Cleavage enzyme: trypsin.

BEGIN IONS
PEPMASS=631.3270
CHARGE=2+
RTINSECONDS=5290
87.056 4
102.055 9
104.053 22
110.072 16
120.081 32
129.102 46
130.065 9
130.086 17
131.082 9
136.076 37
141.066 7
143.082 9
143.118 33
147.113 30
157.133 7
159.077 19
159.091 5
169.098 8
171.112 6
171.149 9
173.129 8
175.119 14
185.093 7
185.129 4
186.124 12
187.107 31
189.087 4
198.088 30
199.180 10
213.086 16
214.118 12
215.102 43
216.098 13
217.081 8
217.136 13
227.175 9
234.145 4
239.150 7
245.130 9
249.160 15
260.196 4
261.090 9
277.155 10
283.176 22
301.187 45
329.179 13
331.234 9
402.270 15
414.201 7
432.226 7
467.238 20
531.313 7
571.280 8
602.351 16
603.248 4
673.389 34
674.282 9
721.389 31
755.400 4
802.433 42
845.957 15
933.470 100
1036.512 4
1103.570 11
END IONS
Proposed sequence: TGGLGDVM(ox)SALPK
Conf.: 90%
Runners-up: n/a
Mods: oxidation on M8
Error: +0.8 ppm
Explained intensity: 36%
Cleavages seen: 4 of 12
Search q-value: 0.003
Order not fixed by the main ion series: T1-G2, G5-P12
Peak assignments:
* 104.05 = immonium M
* 129.10 = y1-H2O
* 130.09 = y1-NH3
* 131.08 = a2
* 141.07 = b2-H2O
* 147.11 = y1
* 159.08 = b2
* 198.09 = b3-H2O
* 216.10 = b3
* 301.19 = a4
* 329.18 = b4
* 467.24 = y9^2
* 933.47 = y9
* 1103.57 = y11